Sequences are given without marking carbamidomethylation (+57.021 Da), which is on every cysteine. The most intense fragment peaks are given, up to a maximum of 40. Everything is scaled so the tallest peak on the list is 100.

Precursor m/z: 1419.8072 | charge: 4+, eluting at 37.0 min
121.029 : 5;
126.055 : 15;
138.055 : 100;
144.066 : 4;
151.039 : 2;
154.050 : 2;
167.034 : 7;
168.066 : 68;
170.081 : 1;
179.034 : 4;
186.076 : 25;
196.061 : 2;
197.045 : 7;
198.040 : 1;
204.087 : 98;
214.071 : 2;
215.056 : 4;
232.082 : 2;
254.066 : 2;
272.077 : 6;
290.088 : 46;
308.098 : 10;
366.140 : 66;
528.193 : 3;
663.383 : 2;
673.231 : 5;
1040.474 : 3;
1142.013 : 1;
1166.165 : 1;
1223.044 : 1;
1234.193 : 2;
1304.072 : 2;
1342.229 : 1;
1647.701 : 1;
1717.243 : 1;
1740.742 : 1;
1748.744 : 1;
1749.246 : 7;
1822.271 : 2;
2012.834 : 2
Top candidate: none found

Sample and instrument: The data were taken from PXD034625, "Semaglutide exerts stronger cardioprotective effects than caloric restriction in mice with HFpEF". The material is from Mus musculus. Proteins from plasma digested with trypsin, peptides fractionated offline (Dionex Ultimate 3000), separated by Easy-nLC 1200 and measured on Orbitrap Exploris 480 or Q Exactive HF; DDA library runs, DIA for samples. Sample conditions: material: blood plasma. The digesting enzyme was trypsin. Fragment ions were generated by HCD.